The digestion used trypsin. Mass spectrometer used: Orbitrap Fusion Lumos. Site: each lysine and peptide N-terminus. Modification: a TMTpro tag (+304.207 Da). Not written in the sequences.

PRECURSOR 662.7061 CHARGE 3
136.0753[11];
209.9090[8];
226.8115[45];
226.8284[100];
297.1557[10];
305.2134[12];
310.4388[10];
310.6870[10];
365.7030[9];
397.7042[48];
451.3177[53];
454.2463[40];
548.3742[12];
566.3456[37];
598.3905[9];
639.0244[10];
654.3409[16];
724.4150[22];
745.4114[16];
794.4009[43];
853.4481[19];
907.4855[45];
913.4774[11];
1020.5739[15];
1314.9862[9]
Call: VM[+15.9949]ENLLLESADK (almost certain, 99%)
Mods: oxidation on M2
Formula: C74[13C]14H150N16[15N]4O28S
Explained intensity: 37%
Backbone bonds with an ion: 6 of 11
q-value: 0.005
Precursor neutral mass: 1985.096 Da
Assignments: 451.3177 y1, 566.3456 y2, 724.4150 y4, 794.4009 b4, 907.4855 b5, 1020.5739 b6, 305.2134 whole tag